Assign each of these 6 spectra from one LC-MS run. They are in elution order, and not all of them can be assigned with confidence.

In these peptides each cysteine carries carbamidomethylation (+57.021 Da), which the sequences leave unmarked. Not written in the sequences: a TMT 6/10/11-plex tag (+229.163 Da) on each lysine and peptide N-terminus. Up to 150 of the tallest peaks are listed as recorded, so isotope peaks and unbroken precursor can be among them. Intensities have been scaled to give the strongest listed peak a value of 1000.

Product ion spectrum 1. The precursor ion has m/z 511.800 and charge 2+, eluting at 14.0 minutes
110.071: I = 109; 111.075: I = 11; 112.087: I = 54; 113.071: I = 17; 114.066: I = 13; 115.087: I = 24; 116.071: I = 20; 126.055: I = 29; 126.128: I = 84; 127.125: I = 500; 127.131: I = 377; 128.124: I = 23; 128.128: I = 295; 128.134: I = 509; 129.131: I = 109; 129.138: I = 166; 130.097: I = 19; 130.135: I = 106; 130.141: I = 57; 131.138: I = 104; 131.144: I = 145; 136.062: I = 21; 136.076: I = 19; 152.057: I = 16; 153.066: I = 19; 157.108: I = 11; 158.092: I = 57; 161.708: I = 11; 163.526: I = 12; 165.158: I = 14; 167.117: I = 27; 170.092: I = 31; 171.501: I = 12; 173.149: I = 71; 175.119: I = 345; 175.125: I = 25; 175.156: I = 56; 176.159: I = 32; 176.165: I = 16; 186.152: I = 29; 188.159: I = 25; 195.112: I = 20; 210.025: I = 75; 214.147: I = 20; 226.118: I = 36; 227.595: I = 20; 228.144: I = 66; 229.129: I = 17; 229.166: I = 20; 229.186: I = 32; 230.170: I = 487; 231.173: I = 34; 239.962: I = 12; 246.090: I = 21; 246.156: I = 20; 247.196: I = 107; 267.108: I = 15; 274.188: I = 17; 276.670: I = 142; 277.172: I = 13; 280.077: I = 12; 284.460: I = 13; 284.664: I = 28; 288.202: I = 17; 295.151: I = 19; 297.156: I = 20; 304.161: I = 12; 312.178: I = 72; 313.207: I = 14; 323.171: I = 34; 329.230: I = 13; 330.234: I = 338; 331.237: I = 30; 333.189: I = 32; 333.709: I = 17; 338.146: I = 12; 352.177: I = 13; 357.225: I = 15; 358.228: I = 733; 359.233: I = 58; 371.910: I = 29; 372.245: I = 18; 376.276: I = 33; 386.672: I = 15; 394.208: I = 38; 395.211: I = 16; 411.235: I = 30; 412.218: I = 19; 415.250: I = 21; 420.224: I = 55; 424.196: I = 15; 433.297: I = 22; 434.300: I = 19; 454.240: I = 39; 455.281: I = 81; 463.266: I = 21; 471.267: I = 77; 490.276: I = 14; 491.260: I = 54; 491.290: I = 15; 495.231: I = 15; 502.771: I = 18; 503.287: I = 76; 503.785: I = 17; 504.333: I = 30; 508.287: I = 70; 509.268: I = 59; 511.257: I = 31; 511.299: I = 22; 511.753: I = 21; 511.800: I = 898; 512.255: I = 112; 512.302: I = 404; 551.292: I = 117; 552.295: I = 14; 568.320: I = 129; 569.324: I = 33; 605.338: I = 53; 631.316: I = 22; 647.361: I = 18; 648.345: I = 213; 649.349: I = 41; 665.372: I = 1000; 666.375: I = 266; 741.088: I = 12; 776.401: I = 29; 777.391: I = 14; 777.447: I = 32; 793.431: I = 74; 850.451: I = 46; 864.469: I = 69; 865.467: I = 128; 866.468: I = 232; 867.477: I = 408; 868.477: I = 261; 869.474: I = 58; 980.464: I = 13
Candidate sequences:
#1 QPPPQAR (confidence 0.95)
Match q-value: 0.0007
Measured neutral mass: 1021.585 Da
Stretches of unproven order: P4-Q5
Fragment matches: 112.087 [immonium R-NH3]; 126.128 [reporter]; 127.125 [reporter]; 127.131 [reporter]; 128.124 [reporter]; 128.128 [reporter]; 128.134 [reporter]; 129.131 [reporter]; 129.138 [reporter]; 130.135 [reporter]; 130.141 [reporter]; 131.138 [reporter]; 131.144 [reporter]; 157.108 [y1-H2O]; 158.092 [y1-NH3]; 167.117 [int. PP-CO]; 175.119 [y1]; 195.112 [int. PP]; 226.118 [int. PQ]; 228.144 [y2-H2O]; 229.129 [y2-NH3]; 230.170 [intact tag]; 231.173 [intact tag M+1]; 246.156 [y2]; 284.664 [y5^2]; 297.156 [int. PQA]; 323.171 [int. PPQ]; 330.234 [a1]; 331.237 [a1 M+1]; 333.189 [y6^2]; 358.228 [b1]; 359.233 [b1 M+1]; 394.208 [int. PPQA]; 395.211 [int. PPQA M+1]; 420.224 [int. PPPQ]; 454.240 [y4-NH3]; 455.281 [b2]; 471.267 [y4]; 491.260 [int. PPPQA]; 503.287 [p-NH3^2]; 503.785 [p-NH3^2 M+1]; 511.800 [p^2]; 512.302 [p^2 M+1]; 551.292 [y5-NH3]; 552.295 [y5-NH3 M+1]; 568.320 [y5]; 569.324 [y5 M+1]; 648.345 [y6-NH3]; 649.349 [y6-NH3 M+1]; 665.372 [y6]; 666.375 [y6 M+1]; 777.447 [b5]

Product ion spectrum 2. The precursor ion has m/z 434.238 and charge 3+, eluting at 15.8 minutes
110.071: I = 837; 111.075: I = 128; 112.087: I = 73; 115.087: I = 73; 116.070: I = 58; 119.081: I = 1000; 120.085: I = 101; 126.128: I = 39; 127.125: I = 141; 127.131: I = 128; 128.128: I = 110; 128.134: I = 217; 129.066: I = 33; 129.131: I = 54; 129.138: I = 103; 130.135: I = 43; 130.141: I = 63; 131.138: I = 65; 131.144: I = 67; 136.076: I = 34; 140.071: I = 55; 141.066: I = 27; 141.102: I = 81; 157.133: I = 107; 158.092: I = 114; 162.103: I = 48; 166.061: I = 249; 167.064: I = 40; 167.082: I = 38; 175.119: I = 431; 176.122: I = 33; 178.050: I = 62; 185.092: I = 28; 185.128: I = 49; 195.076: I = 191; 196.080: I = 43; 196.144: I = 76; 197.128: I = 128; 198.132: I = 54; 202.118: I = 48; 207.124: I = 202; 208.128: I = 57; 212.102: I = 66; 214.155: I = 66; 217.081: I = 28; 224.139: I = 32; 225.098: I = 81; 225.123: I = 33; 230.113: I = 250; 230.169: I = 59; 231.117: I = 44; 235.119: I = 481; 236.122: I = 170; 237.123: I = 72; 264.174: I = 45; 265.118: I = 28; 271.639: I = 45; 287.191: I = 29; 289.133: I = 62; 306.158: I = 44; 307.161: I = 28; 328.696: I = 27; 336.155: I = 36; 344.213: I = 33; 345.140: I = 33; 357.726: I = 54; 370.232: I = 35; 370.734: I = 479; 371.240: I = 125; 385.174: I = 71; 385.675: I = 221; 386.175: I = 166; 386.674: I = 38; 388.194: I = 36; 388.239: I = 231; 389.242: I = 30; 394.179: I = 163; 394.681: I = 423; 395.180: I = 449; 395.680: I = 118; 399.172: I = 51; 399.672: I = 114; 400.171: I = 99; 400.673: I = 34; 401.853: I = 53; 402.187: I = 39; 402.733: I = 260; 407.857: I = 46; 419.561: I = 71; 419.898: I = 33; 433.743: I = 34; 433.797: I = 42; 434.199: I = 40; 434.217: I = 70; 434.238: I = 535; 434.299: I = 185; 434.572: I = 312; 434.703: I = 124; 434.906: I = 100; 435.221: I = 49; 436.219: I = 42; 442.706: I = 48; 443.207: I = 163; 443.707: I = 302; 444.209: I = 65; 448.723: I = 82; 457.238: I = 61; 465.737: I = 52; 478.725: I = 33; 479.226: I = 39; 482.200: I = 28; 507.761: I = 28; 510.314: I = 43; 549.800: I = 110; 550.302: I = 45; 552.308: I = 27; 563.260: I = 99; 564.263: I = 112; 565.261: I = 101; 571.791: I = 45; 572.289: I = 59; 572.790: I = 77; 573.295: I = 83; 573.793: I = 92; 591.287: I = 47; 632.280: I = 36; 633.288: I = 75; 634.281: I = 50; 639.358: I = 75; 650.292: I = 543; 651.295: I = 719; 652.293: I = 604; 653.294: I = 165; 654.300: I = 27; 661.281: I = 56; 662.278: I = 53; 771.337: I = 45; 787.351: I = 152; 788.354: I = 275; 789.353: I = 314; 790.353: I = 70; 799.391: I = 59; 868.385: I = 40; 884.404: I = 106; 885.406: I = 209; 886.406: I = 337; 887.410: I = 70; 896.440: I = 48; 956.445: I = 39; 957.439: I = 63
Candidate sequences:
#1 GTPCERPVR (confidence 0.90)
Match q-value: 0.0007
Measured neutral mass: 1299.692 Da
Stretches of unproven order: P3-C4, P7-V8
Fragment matches: 112.087 [immonium R-NH3]; 126.128 [reporter]; 127.125 [reporter]; 127.131 [reporter]; 128.128 [reporter]; 128.134 [reporter]; 129.131 [reporter]; 129.138 [reporter]; 130.135 [reporter]; 130.141 [reporter]; 131.138 [reporter]; 131.144 [reporter]; 158.092 [y1-NH3]; 175.119 [y1]; 176.122 [y1 M+1]; 230.169 [intact tag]; 264.174 [y4^2]; 287.191 [b1]; 328.696 [y5^2]; 370.232 [b2-H2O]; 388.239 [b2]; 389.242 [b2 M+1]; 434.238 [p^3]; 434.572 [p^3 M+1]; 434.906 [p^3 M+2]; 448.723 [y7-NH3^2]; 457.238 [y7^2]; 465.737 [b6^2]; 507.761 [y8^2]; 510.314 [y4-NH3]; 639.358 [y5-NH3]; 799.391 [y6-NH3]; 896.440 [y7-NH3]

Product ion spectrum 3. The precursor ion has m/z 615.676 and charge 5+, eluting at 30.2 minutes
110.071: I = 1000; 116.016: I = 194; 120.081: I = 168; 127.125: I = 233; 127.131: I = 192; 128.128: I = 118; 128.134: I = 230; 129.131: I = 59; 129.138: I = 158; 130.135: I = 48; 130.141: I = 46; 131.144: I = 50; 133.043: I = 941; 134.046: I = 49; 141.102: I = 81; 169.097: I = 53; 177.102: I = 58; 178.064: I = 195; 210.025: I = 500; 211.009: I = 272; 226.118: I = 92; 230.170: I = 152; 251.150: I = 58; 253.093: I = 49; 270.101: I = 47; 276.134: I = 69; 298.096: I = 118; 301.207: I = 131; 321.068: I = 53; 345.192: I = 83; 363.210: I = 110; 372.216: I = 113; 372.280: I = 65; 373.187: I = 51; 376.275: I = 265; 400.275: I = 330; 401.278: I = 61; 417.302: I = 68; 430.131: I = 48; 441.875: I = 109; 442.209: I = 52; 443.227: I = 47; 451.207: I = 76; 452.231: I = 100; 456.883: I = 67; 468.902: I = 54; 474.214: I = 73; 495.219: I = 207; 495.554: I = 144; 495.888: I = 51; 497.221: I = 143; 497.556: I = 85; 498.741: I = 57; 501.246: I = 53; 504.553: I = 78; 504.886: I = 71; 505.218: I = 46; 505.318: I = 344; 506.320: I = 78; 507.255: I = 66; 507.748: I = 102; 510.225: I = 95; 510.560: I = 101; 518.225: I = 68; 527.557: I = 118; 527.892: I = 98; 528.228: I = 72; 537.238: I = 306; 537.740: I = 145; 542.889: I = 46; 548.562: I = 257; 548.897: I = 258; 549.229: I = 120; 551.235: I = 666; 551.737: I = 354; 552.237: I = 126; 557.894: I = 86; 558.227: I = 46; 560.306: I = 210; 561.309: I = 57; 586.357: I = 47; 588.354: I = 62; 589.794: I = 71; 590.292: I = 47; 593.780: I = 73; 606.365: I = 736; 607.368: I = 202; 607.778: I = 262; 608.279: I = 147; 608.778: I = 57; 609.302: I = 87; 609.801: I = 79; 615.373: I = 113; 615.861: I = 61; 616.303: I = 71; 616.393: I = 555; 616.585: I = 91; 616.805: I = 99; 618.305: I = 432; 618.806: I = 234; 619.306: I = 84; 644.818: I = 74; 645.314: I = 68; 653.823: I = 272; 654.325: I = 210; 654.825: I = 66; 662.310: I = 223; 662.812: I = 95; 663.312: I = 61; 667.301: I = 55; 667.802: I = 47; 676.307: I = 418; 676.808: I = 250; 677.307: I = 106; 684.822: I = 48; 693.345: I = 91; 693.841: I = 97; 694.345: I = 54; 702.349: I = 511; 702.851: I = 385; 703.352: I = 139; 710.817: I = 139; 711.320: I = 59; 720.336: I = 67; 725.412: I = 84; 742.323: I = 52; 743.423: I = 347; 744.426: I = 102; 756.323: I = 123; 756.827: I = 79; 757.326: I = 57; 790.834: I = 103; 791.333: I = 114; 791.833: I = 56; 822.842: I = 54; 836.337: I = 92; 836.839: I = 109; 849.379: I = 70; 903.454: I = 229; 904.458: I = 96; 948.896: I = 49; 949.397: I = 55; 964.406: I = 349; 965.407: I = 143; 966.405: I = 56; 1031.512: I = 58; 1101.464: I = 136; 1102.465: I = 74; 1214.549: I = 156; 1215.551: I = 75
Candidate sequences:
#1 AVCCEDHIHCCPAGFQCHTEK (confidence 0.99)
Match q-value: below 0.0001
Measured neutral mass: 3073.344 Da
Stretches of unproven order: none
Fragment matches: 110.071 [immonium H]; 120.081 [immonium F]; 127.125 [reporter]; 127.131 [reporter]; 128.128 [reporter]; 128.134 [reporter]; 129.131 [reporter]; 129.138 [reporter]; 130.135 [reporter]; 130.141 [reporter]; 131.144 [reporter]; 133.043 [immonium C(cam)]; 134.046 [immonium C(cam) M+1]; 141.102 [int. PA-CO]; 169.097 [int. PA]; 226.118 [int. PAG]; 230.170 [intact tag]; 251.150 [int. HI]; 253.093 [int. DH]; 270.101 [int. HC-CO]; 276.134 [int. FQ]; 298.096 [int. HC]; 301.207 [b1]; 321.068 [int. CC]; 363.210 [y4-H2O^2]; 372.216 [y4^2]; 372.280 [a2]; 373.187 [int. PAGF]; 376.275 [y1]; 400.275 [b2]; 401.278 [b2 M+1]; 443.227 [y5-H2O^2]; 451.207 [b9^3]; 452.231 [y5^2]; 495.219 [int. EDHI]; 501.246 [int. PAGFQ]; 504.553 [b10^3]; 504.886 [b10^3 M+1]; 505.218 [b10^3 M+2]; 505.318 [y2]; 506.320 [y2 M+1]; 507.255 [y6-H2O^2]; 507.748 [y6-NH3^2]; 551.235 [b7^2]; 551.737 [b7^2 M+1]; 552.237 [b7^2 M+2]; 557.894 [b11^3]; 558.227 [b11^3 M+1]; 560.306 [b3]; 561.309 [b3 M+1]; 588.354 [y3-H2O]; 589.794 [y7^2]; 590.292 [y7^2 M+1]; 606.365 [y3]; 607.368 [y3 M+1]; 607.778 [b8^2]; 608.279 [b8^2 M+1]; 608.778 [b8^2 M+2]; 609.302 [y8-H2O^2]; 609.801 [y8-H2O^2 M+1]; 618.305 [y8^2]; 618.806 [y8^2 M+1]; 619.306 [y8^2 M+2]; 644.818 [y9-H2O^2]; 645.314 [y9-H2O^2 M+1]; 653.823 [y9^2]; 654.325 [y9^2 M+1]; 654.825 [y9^2 M+2]; 667.301 [b9-H2O^2]; 667.802 [b9-H2O^2 M+1]; 676.307 [b9^2]; 676.808 [b9^2 M+1]; 677.307 [b9^2 M+2]; 693.345 [y10-H2O^2]; 693.841 [y10-NH3^2]; 694.345 [y10-NH3^2 M+1]; 702.349 [y10^2]; 702.851 [y10^2 M+1]; 703.352 [y10^2 M+2]; 720.336 [b4]; 725.412 [y4-H2O]; 743.423 [y4]; 744.426 [y4 M+1]; 756.323 [b10^2]; 756.827 [b10^2 M+1]; 757.326 [b10^2 M+2]; 836.337 [b11^2]; 836.839 [b11^2 M+1]; 849.379 [b5]; 903.454 [y5]; 904.458 [y5 M+1]; 948.896 [b14^2]; 949.397 [b14^2 M+1]; 964.406 [b6]; 965.407 [b6 M+1]; 966.405 [b6 M+2]; 1031.512 [y6]; 1101.464 [b7]; 1102.465 [b7 M+1]; 1214.549 [b8]; 1215.551 [b8 M+1]

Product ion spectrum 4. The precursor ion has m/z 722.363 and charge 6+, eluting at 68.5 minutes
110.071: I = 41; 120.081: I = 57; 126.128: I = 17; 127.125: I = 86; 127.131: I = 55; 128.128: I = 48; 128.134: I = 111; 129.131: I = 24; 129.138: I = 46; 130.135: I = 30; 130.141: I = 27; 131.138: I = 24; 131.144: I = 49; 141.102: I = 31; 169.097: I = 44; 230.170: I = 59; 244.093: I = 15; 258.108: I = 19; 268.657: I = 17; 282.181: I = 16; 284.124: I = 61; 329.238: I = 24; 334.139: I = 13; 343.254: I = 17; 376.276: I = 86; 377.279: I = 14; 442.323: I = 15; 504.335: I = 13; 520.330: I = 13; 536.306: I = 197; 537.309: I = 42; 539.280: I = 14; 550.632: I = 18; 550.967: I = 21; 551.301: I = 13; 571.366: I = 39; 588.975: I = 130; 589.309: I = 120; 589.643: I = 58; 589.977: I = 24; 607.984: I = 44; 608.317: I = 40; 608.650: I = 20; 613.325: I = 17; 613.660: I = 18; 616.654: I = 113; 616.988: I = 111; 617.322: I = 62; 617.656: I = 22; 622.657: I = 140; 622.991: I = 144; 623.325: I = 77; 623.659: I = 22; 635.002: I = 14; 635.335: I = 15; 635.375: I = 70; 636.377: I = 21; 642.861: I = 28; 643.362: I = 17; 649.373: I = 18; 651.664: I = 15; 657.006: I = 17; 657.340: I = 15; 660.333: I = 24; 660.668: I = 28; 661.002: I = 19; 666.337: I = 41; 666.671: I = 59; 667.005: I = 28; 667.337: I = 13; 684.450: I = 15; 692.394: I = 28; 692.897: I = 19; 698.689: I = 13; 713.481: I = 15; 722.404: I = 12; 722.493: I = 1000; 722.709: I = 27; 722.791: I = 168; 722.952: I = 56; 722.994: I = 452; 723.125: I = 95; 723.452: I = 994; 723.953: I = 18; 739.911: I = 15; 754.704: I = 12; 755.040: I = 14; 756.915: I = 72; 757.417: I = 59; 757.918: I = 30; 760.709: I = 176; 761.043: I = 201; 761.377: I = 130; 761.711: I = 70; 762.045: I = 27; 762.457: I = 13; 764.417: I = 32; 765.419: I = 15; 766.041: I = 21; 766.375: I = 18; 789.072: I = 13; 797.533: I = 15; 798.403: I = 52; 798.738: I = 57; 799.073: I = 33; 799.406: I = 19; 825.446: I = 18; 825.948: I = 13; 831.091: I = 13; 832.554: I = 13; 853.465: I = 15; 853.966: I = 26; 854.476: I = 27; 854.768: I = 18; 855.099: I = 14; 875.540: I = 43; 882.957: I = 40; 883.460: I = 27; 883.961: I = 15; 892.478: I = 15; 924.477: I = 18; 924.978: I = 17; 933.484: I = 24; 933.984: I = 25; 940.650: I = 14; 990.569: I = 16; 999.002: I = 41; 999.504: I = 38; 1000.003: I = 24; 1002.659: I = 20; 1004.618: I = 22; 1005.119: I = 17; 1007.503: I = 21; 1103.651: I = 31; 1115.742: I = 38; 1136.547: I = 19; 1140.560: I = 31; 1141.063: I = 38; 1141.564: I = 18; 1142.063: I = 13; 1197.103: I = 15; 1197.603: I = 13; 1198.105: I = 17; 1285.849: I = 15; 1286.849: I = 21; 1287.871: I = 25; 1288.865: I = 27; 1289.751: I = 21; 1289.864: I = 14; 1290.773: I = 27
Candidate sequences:
#1 KAHCLSEVEHDTMPADLP(ox)AIAADFVEDQEVCK (confidence 0.70)
#2 KAHCLSEVEHDTM(ox)PADLPAIAADFVEDQEVCK (confidence 0.30)
Localization is not certain.
Measured neutral mass: 4328.134 Da
Fragment matches (top candidate): 110.071 [immonium H]; 120.081 [immonium F]; 126.128 [reporter]; 127.125 [reporter]; 127.131 [reporter]; 128.128 [reporter]; 128.134 [reporter]; 129.131 [reporter]; 129.138 [reporter]; 130.135 [reporter]; 130.141 [reporter]; 131.138 [reporter]; 131.144 [reporter]; 141.102 [int. PA-CO]; 169.097 [int. PA]; 230.170 [intact tag]; 244.093 [int. DQ]; 258.108 [int. QE]; 268.657 [y2^2]; 284.124 [int. PAD]; 334.139 [int. ADF]; 376.276 [y1]; 377.279 [y1 M+1]; 536.306 [y2]; 537.309 [y2 M+1]; 550.632 [b10^3]; 550.967 [b10^3 M+1]; 551.301 [b10^3 M+2]; 588.975 [b11^3]; 589.309 [b11^3 M+1]; 589.643 [b11^3 M+2]; 589.977 [b11^3 M+3]; 622.657 [b12^3]; 622.991 [b12^3 M+1]; 623.325 [b12^3 M+2]; 623.659 [b12^3 M+3]; 635.375 [y3]; 636.377 [y3 M+1]; 642.861 [b7^2]; 643.362 [b7^2 M+1]; 666.337 [b13^3]; 666.671 [b13^3 M+1]; 667.005 [b13^3 M+2]; 667.337 [b13^3 M+3]; 692.394 [b8^2]; 692.897 [b8^2 M+1]; 698.689 [b14^3]; 756.915 [b9^2]; 757.417 [b9^2 M+1]; 757.918 [b9^2 M+2]; 760.709 [b16^3]; 761.043 [b16^3 M+1]; 761.377 [b16^3 M+2]; 761.711 [b16^3 M+3]; 764.417 [y4]; 765.419 [y4 M+1]; 798.403 [b17^3]; 798.738 [b17^3 M+1]; 799.073 [b17^3 M+2]; 799.406 [b17^3 M+3]; 825.446 [b10^2]; 825.948 [b10^2 M+1]; 882.957 [b11^2]; 883.460 [b11^2 M+1]; 883.961 [b11^2 M+2]; 892.478 [y5]; 924.477 [b12-H2O^2]; 924.978 [b12-H2O^2 M+1]; 933.484 [b12^2]; 933.984 [b12^2 M+1]; 999.002 [b13^2]; 999.504 [b13^2 M+1]; 1000.003 [b13^2 M+2]; 1007.503 [y6]; 1136.547 [y7]; 1140.560 [b16^2]; 1141.063 [b16^2 M+1]; 1141.564 [b16^2 M+2]; 1142.063 [b16^2 M+3]; 1197.103 [b17^2]; 1197.603 [b17^2 M+1]; 1198.105 [b17^2 M+2]

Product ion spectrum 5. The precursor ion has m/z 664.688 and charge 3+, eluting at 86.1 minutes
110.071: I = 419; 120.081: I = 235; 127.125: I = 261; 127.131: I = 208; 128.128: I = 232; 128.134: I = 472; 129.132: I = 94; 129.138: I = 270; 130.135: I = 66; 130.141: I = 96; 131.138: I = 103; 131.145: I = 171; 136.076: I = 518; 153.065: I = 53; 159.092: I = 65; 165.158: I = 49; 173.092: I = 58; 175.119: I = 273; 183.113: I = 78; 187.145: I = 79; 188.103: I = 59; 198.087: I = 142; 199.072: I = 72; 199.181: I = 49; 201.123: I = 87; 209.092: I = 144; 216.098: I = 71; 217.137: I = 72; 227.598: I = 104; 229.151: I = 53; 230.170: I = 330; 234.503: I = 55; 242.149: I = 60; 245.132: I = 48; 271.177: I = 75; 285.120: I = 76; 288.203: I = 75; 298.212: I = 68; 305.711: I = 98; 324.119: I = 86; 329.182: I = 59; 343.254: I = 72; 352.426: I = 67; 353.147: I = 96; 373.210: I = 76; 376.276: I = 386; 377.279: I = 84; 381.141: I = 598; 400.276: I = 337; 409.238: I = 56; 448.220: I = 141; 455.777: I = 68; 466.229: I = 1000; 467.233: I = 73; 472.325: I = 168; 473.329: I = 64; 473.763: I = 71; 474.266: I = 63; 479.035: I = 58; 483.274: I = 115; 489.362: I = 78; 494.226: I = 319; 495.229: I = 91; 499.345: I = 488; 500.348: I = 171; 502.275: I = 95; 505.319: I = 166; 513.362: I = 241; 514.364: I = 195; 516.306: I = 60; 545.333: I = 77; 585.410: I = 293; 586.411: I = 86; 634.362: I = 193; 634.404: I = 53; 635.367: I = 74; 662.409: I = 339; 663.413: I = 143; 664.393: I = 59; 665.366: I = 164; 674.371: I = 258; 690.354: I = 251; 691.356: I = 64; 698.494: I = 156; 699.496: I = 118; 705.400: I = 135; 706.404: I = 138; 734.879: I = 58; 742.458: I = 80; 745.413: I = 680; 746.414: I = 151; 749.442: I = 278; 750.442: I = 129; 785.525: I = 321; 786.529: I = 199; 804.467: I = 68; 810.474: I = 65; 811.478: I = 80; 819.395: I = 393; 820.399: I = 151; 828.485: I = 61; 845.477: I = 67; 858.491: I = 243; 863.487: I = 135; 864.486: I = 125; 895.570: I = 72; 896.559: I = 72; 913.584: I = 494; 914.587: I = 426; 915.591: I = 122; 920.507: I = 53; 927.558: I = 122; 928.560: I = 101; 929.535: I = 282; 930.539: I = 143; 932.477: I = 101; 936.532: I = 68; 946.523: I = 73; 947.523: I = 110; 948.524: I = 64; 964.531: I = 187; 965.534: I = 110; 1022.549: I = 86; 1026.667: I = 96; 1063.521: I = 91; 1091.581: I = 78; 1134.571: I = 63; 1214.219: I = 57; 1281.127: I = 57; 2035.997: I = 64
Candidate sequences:
#1 LMAEALAMIESTQQAR (confidence 0.99)
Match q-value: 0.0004
Measured neutral mass: 1991.042 Da
Stretches of unproven order: M2-A3, S11-T12, Q13-A15
Fragment matches: 127.125 [reporter]; 127.131 [reporter]; 128.128 [reporter]; 128.134 [reporter]; 129.132 [reporter]; 129.138 [reporter]; 130.135 [reporter]; 130.141 [reporter]; 131.138 [reporter]; 131.145 [reporter]; 175.119 [y1]; 230.170 [intact tag]; 343.254 [b1]; 502.275 [y4]; 545.333 [b3]; 674.371 [b4]; 690.354 [y6]; 691.356 [y6 M+1]; 745.413 [b5]; 746.414 [b5 M+1]; 819.395 [y7]; 820.399 [y7 M+1]; 858.491 [b6]; 929.535 [b7]; 930.539 [b7 M+1]; 932.477 [y8]; 1063.521 [y9]

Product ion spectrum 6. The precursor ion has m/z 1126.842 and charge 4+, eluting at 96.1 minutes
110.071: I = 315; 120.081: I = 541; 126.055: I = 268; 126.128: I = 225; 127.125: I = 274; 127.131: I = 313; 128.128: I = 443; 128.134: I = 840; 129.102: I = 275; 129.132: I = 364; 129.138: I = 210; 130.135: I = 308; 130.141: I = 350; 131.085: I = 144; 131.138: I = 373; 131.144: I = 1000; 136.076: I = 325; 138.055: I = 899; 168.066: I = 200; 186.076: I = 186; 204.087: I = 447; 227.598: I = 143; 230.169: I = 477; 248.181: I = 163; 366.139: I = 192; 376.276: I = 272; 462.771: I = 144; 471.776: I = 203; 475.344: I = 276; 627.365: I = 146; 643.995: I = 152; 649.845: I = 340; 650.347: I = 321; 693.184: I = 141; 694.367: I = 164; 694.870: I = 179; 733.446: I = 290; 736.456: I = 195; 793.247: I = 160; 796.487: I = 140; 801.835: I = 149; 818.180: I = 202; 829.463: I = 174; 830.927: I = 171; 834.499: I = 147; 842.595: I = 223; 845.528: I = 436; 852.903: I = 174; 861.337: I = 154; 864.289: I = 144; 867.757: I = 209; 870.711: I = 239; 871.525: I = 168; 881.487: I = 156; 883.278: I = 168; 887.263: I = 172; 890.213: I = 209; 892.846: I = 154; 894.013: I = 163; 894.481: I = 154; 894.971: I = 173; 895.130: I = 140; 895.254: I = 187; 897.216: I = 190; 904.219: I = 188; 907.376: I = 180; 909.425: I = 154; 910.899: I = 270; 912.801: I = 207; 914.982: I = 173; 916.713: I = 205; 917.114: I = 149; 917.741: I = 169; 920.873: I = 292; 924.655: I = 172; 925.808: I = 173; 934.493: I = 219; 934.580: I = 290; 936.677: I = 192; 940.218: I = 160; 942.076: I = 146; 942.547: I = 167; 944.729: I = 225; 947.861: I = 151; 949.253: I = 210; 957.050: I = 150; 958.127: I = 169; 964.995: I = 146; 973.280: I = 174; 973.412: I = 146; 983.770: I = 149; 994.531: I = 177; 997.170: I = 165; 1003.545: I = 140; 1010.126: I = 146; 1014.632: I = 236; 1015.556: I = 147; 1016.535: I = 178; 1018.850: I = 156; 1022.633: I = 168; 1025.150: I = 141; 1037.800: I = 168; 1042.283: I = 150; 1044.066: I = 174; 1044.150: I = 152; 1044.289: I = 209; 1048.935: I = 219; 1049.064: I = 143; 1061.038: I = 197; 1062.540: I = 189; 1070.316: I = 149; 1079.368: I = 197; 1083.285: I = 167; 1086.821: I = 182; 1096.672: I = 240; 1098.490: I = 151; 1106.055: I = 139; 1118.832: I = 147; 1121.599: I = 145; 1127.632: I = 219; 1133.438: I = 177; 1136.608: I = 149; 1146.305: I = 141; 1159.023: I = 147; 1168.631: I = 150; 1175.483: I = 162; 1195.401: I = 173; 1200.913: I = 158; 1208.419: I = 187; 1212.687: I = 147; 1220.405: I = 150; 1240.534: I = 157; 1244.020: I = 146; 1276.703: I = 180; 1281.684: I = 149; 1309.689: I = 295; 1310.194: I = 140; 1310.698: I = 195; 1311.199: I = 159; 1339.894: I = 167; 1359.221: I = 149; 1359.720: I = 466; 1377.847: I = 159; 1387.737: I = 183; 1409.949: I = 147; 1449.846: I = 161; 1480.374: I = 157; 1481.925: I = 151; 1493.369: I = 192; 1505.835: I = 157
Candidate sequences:
#1 TGPAATTLSDTAAAESLVDSSEVTVIGFFKDVESDSAK (confidence 0.60)
Measured neutral mass: 4503.339 Da
Fragment matches: 120.081 [immonium F]; 126.128 [reporter]; 127.125 [reporter]; 127.131 [reporter]; 128.128 [reporter]; 128.134 [reporter]; 129.132 [reporter]; 129.138 [reporter]; 130.135 [reporter]; 130.141 [reporter]; 131.138 [reporter]; 131.144 [reporter]; 230.169 [intact tag]; 376.276 [y1]; 627.365 [b5]; 829.463 [b7]; 894.481 [y12^2]; 942.547 [b8]; 1044.289 [y37^4]; 1309.689 [y20^2]; 1310.194 [y20^2 M+1]; 1310.698 [y20^2 M+2]; 1311.199 [y20^2 M+3]; 1359.221 [y21^2]; 1359.720 [y21^2 M+1]; 1387.737 [b13]

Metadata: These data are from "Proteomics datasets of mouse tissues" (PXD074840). This one is from Mus musculus. Experimental condition: strain: C57BL/6N; sex: male and female mixed in TMT set. Enzyme: trypsin. Instrument: Orbitrap Exploris 240; fragmentation: HCD.